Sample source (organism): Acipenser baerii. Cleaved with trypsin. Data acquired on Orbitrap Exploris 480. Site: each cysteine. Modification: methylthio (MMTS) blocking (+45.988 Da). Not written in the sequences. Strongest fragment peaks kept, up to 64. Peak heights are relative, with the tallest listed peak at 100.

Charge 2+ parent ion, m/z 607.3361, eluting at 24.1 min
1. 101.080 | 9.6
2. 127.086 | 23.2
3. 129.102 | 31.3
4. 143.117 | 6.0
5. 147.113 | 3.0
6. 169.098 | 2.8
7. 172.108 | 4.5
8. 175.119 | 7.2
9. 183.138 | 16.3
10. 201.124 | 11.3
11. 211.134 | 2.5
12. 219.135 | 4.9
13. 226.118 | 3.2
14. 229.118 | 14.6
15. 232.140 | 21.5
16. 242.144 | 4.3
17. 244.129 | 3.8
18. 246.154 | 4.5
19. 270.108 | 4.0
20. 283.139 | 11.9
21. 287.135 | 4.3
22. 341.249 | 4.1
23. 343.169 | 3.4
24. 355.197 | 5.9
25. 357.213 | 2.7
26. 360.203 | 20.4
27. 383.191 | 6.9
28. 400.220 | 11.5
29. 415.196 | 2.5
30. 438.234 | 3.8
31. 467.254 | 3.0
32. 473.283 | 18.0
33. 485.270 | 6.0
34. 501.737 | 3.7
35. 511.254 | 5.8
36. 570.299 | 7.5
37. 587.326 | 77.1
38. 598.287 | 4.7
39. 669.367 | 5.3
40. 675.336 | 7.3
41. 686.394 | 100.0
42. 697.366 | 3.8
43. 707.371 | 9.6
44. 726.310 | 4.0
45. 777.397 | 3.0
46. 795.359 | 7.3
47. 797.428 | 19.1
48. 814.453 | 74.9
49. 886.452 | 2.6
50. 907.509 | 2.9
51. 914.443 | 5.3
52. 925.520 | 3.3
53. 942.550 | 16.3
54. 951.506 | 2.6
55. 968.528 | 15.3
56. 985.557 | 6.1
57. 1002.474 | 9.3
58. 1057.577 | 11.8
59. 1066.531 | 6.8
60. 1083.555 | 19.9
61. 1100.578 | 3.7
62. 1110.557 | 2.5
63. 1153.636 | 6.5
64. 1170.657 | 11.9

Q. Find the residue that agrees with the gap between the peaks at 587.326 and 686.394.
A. For a gap of 99.068, the match is valine (V), with residue mass 99.068.

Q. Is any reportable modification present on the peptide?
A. Yes, it carries carbamylation on K3.

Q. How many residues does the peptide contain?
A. Peptide length = 10 residues.

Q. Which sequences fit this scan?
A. LDK(+43.01)QVNLQGR
Probability correct: 90%
Runners-up: none found

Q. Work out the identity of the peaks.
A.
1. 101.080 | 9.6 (?)
2. 127.086 | 23.2 (?)
3. 129.102 | 31.3 (?)
4. 143.117 | 6.0 (?)
5. 147.113 | 3.0 (?)
6. 169.098 | 2.8 (?)
7. 172.108 | 4.5 (?)
8. 175.119 | 7.2 (y1)
9. 183.138 | 16.3 (?)
10. 201.124 | 11.3 (a2)
11. 211.134 | 2.5 (?)
12. 219.135 | 4.9 (?)
13. 226.118 | 3.2 (?)
14. 229.118 | 14.6 (b2)
15. 232.140 | 21.5 (y2)
16. 242.144 | 4.3 (?)
17. 244.129 | 3.8 (?)
18. 246.154 | 4.5 (?)
19. 270.108 | 4.0 (?)
20. 283.139 | 11.9 (?)
21. 287.135 | 4.3 (internal DK(+43.01))
22. 341.249 | 4.1 (?)
23. 343.169 | 3.4 (y3-NH3)
24. 355.197 | 5.9 (?)
25. 357.213 | 2.7 (?)
26. 360.203 | 20.4 (y3)
27. 383.191 | 6.9 (b3-NH3)
28. 400.220 | 11.5 (b3)
29. 415.196 | 2.5 (internal DK(+43.01)Q)
30. 438.234 | 3.8 (?)
31. 467.254 | 3.0 (?)
32. 473.283 | 18.0 (y4)
33. 485.270 | 6.0 (?)
34. 501.737 | 3.7 (?)
35. 511.254 | 5.8 (b4-NH3)
36. 570.299 | 7.5 (y5-NH3)
37. 587.326 | 77.1 (y5)
38. 598.287 | 4.7 (?)
39. 669.367 | 5.3 (y6-NH3)
40. 675.336 | 7.3 (?)
41. 686.394 | 100.0 (y6)
42. 697.366 | 3.8 (?)
43. 707.371 | 9.6 (?)
44. 726.310 | 4.0 (?)
45. 777.397 | 3.0 (?)
46. 795.359 | 7.3 (?)
47. 797.428 | 19.1 (y7-NH3)
48. 814.453 | 74.9 (y7)
49. 886.452 | 2.6 (?)
50. 907.509 | 2.9 (?)
51. 914.443 | 5.3 (?)
52. 925.520 | 3.3 (?)
53. 942.550 | 16.3 (?)
54. 951.506 | 2.6 (?)
55. 968.528 | 15.3 (y8-NH3)
56. 985.557 | 6.1 (y8)
57. 1002.474 | 9.3 (?)
58. 1057.577 | 11.8 (?)
59. 1066.531 | 6.8 (?)
60. 1083.555 | 19.9 (y9-NH3)
61. 1100.578 | 3.7 (y9)
62. 1110.557 | 2.5 (?)
63. 1153.636 | 6.5 (?)
64. 1170.657 | 11.9 (?)

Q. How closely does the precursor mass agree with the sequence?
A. Compared with the calculated m/z (607.3360), the error amounts to +0.1 ppm.

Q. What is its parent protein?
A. Guanylate cyclase (EOD39_8564, A0A662YZ26, Acipenser ruthenus), residues 2647 to 2656; number of other genes with the same peptide: 1.